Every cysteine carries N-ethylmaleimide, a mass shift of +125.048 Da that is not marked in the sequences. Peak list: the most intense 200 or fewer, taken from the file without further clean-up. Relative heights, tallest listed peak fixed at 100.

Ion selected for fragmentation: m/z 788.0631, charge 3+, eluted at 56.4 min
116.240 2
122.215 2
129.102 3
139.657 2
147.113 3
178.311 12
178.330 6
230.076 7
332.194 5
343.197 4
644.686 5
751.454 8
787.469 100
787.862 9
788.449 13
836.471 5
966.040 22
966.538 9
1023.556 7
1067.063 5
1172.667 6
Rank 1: DNSDPYAQTVVGHQVPHLSGLK
Probability correct: 90%
Next best: none in contention
Modifications: none
Calculated mass: 2361.1713 Da
Precursor error: -1.6 ppm
Share of listed intensity explained: 29%
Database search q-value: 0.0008
Measured neutral mass: 2361.167 Da
Residues whose order the peaks leave open: D1-N2, P5-V11, G12-V15, P16-L21
Explained peaks:
mz,ion
147.11,y(1) +K
751.45,y(7)
1172.67,y(11)
966.04,y(18)^2
1023.56,y(19)^2 +D
1067.06,y(20)^2 +S
230.08,b(2) +DN
966.54,y(18)^2+i

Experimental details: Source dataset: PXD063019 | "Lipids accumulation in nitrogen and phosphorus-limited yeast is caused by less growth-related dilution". Species in the dataset: Yarrowia lipolytica and Rhodotorula toruloides. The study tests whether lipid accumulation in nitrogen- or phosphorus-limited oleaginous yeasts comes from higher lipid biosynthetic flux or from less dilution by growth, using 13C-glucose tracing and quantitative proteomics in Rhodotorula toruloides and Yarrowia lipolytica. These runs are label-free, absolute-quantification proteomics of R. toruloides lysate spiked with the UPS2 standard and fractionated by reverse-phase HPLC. Conditions of this sample: strain: IFO0880; material: cells; method: label-free data-dependent acquisition, Orbitrap Fusion Lumos. Peptides were generated by digestion with trypsin. The experiment used HCD for fragmentation.